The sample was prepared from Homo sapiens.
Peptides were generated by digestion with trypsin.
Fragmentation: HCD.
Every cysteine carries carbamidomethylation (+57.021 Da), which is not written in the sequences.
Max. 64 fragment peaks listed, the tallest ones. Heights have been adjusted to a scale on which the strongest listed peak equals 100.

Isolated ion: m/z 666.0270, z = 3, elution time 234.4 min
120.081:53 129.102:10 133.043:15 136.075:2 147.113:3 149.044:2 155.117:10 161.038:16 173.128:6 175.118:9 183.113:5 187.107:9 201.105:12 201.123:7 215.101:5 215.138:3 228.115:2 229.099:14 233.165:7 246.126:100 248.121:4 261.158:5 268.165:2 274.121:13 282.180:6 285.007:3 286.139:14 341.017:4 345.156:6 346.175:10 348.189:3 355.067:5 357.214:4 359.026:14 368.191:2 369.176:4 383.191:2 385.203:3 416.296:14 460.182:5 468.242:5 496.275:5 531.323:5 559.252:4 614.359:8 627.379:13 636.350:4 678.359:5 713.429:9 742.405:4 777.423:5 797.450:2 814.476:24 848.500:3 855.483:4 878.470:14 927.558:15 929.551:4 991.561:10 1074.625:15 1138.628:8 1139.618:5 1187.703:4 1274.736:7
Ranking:
1. CIADVVSLFITVM(+15.99)DKLR: almost certain
PTMs: oxidation on M13; Molecular formula: C88H150N22O26S2; Calculated monoisotopic mass: 1995.0533 Da; Backbone bonds with an ion: 12 of 16; Organism: Homo sapiens; Measured neutral mass: 1995.059 Da; Stretches of unproven order: C1-I2, V6-L8, K15-L16
Peak assignments:
imm F: 120.081
a1: 133.043
int. SL-28: 173.128
y1: 175.118
int. SL-18: 183.113
int. VS: 187.107
int. SL: 201.123
int. DV: 215.101
int. IT: 215.138
int. LF-28: 233.165
a2: 246.126
int. LF: 261.158
b2: 274.121
int. ADV: 286.139
b3: 345.156
int. SLF: 348.189
int. DKL: 357.214
int. ADVV: 385.203
y3: 416.296
b4: 460.182
y8^2+: 496.275
y4: 531.323
b5: 559.252
y5-64: 614.359
y5: 678.359
y6-64: 713.429
y6: 777.423
y7-64: 814.476
y7: 878.470
y8-64: 927.558
y8: 991.561
y9-64: 1074.625
y9: 1138.628
y10-64: 1187.703
y11-64: 1274.736